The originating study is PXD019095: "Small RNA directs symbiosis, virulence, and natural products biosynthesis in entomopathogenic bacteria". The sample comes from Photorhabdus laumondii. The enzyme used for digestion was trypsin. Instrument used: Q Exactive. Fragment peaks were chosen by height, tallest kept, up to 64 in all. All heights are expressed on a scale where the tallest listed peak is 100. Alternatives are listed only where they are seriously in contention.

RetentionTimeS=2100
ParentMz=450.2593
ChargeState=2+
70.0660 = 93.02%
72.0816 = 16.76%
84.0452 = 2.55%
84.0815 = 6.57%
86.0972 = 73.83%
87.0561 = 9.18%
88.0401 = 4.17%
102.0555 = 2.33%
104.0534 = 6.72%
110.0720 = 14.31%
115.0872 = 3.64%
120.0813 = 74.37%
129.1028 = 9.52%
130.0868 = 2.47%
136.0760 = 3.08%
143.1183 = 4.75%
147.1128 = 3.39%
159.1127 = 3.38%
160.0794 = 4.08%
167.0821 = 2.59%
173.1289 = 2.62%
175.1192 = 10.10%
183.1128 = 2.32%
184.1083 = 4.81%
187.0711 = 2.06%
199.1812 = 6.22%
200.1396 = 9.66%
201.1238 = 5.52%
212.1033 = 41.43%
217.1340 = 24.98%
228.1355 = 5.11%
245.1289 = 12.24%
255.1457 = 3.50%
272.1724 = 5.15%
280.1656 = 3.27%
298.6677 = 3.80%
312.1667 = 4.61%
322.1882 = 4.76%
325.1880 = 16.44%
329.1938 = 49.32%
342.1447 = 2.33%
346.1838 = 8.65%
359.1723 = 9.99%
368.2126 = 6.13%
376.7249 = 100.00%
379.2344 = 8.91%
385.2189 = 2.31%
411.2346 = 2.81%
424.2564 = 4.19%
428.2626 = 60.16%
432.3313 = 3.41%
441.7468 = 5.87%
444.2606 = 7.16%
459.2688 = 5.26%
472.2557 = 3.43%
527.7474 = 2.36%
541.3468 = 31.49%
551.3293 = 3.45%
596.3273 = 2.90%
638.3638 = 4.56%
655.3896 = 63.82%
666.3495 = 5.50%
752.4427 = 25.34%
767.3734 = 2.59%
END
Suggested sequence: FPNIVGPR
Match probability: 99%
PTMs: none | Chemical formula: C42H66N12O10 | Theoretical neutral mass: 898.5025 Da | Matched intensity: 84% | Bond coverage: 7 of 7 | Residues the ladder does not order: none
Ions assigned: 70.0660: imm P | 72.0816: imm V | 86.0972: imm L/I | 87.0561: imm N | 120.0813: imm F | 175.1192: y1 | 184.1083: int PN-CO | 200.1396: int NI-CO | 212.1033: int PN | 217.1340: a2 | 228.1355: int NI | 245.1289: b2 | 255.1457: y2-NH3 | 272.1724: y2 | 312.1667: y3-NH3 | 325.1880: int PNI | 329.1938: y3 | 342.1447: b3-NH3 | 359.1723: b3 | 368.2126: y7-NH3 2+ | 376.7249: y7 2+ | 411.2346: y4-NH3 | 424.2564: int PNIV | 428.2626: y4 | 441.7468: parent-NH3 2+ | 444.2606: a4 | 472.2557: b4 | 541.3468: y5 | 638.3638: y6-NH3 | 655.3896: y6 | 752.4427: y7